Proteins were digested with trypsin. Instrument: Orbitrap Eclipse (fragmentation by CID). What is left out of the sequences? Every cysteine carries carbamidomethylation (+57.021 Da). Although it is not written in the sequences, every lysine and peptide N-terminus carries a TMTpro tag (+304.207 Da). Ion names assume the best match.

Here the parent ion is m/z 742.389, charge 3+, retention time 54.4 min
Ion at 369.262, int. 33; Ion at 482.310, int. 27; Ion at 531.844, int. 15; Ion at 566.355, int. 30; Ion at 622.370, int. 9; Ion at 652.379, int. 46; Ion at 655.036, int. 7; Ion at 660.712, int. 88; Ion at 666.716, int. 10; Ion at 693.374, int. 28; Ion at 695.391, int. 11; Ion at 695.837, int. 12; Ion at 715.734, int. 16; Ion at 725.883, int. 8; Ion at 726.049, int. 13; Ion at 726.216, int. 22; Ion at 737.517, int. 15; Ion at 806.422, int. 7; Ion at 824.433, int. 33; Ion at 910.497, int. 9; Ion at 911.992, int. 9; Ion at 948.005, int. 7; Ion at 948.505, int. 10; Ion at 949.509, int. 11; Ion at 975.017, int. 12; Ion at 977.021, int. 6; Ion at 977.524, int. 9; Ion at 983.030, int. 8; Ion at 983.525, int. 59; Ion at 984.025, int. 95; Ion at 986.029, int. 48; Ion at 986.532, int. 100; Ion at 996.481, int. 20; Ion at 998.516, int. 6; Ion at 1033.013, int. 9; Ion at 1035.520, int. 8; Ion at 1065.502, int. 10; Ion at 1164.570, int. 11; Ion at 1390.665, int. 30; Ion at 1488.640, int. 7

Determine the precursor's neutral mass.
2224.145 Da, i.e. (m/z − 1.00728) × 3.

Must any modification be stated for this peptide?
Yes: phosphorylation on S5.

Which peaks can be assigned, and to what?
695.391 (y3 +KDE), 824.433 (y4 +E), 996.481 (y6 +GD), 1488.640 (y10), 737.517 (b1 +K), 369.262 (b1^2), 482.310 (b3^2 +PE), 531.844 (b4^2 +V), 806.422 (y4-H2O), 1065.502 (y7-H3PO4), 1164.570 (y8-H3PO4), 1390.665 (y10-H3PO4), 695.837 (y10-H3PO4^2), 566.355 (b5-H3PO4^2), 652.379 (b7-H3PO4^2)

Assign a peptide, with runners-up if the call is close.
KPEVS[+79.9663]GDEKDE
ID confidence: high, 99%

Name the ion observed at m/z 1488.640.
m/z 1488.640 is labelled y10, which refers to the last 10 residues (PEVSGDEKDE), charge 1+.

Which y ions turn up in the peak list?
y3, y4, y6 and y10.

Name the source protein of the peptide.
Early transcribed membrane protein 4 (PF3D7_0423700, Q8IFM9), residues 82 to 92.

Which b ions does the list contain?
b1, b3 and b4.